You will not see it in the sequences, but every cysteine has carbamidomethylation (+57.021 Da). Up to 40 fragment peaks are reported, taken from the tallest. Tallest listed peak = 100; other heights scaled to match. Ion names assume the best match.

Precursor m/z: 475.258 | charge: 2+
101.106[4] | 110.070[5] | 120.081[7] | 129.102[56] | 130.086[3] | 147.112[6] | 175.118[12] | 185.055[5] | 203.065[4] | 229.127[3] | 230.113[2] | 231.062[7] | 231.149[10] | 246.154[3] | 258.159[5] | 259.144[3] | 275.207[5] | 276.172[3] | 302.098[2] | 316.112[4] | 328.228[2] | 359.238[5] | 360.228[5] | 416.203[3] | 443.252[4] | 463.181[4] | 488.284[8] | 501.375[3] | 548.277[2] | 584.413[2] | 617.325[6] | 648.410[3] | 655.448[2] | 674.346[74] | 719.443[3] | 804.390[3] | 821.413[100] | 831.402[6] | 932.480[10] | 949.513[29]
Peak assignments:
| m/z | ion |
|---|---|
| 175.12 | y1 |
| 246.15 | y2 |
| 359.24 | y3 |
| 488.28 | y4 |
| 617.33 | y5 |
| 674.35 | y6 |
| 821.41 | y7 |
| 276.17 | b2 |
| 229.13 | y2-NH3 |
| 804.39 | y7-NH3 |
| 258.16 | b2-H2O |
| 259.14 | b2-NH3 |
| 101.11 | a1 |
| 949.51 | precursor |
| 316.11 | internal-GEE |
| 463.18 | internal-FGEE |
| 120.08 | Imm-F |
Leading candidate: KFGEEIAR (99%)
Elemental formula: C42H68N12O13; Bonds covered: 7 of 7; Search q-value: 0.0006; Stretches of unproven order: none

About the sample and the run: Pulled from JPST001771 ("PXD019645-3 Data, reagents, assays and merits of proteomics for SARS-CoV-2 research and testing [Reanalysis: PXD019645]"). Sample conditions: material: cells. The protein sample was treated with trypsin for digestion. The experiment used Orbitrap Fusion Lumos as its mass spectrometer.